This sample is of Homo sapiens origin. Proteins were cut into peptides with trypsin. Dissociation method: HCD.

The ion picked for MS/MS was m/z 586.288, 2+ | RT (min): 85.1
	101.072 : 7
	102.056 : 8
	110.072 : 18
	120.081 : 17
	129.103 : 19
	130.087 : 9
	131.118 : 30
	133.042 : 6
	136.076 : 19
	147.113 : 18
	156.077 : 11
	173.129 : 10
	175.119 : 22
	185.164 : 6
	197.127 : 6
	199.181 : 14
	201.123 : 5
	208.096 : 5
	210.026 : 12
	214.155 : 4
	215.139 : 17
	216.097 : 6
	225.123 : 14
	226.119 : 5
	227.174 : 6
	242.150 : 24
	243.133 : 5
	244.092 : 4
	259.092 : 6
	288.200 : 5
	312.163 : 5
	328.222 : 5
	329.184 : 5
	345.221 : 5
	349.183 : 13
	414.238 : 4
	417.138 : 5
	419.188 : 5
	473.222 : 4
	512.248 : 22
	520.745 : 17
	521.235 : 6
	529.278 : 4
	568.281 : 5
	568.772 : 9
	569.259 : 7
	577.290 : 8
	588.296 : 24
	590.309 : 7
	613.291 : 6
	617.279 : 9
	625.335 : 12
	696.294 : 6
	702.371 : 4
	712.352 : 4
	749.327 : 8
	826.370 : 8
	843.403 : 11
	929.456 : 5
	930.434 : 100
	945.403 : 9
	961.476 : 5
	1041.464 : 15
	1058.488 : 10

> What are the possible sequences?
  LQSW(+31.99)LYSSR: strong

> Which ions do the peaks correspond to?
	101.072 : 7 immonium Q
	102.056 : 8 ?
	110.072 : 18 ?
	120.081 : 17 ?
	129.103 : 19 ?
	130.087 : 9 ?
	131.118 : 30 ?
	133.042 : 6 ?
	136.076 : 19 immonium Y
	147.113 : 18 ?
	156.077 : 11 ?
	173.129 : 10 ?
	175.119 : 22 y1
	185.164 : 6 ?
	197.127 : 6 ?
	199.181 : 14 ?
	201.123 : 5 ?
	208.096 : 5 ?
	210.026 : 12 ?
	214.155 : 4 a2
	215.139 : 17 ?
	216.097 : 6 internal-QS
	225.123 : 14 b2-NH3
	226.119 : 5 ?
	227.174 : 6 ?
	242.150 : 24 b2
	243.133 : 5 ?
	244.092 : 4 ?
	259.092 : 6 ?
	288.200 : 5 ?
	312.163 : 5 ?
	328.222 : 5 ?
	329.184 : 5 b3
	345.221 : 5 ?
	349.183 : 13 y3
	414.238 : 4 ?
	417.138 : 5 ?
	419.188 : 5 ?
	473.222 : 4 ?
	512.248 : 22 y4
	520.745 : 17 y8-H2O^2
	521.235 : 6 y8-NH3^2
	529.278 : 4 ?
	568.281 : 5 ?
	568.772 : 9 ?
	569.259 : 7 ?
	577.290 : 8 prec-H2O^2
	588.296 : 24 ?
	590.309 : 7 ?
	613.291 : 6 ?
	617.279 : 9 ?
	625.335 : 12 y5
	696.294 : 6 ?
	702.371 : 4 ?
	712.352 : 4 ?
	749.327 : 8 ?
	826.370 : 8 y6-NH3
	843.403 : 11 y6
	929.456 : 5 ?
	930.434 : 100 y7
	945.403 : 9 ?
	961.476 : 5 ?
	1041.464 : 15 y8-NH3
	1058.488 : 10 y8

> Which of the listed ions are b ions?
b2 and b3.

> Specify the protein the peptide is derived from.
NADH dehydrogenase [ubiquinone] 1 alpha subcomplex subunit 10, mitochondrial (NDUFA10, O95299), residues 131 to 139.

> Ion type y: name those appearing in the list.
y1, y3, y4, y5, y6, y7 and y8.

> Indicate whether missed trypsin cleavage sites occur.
None.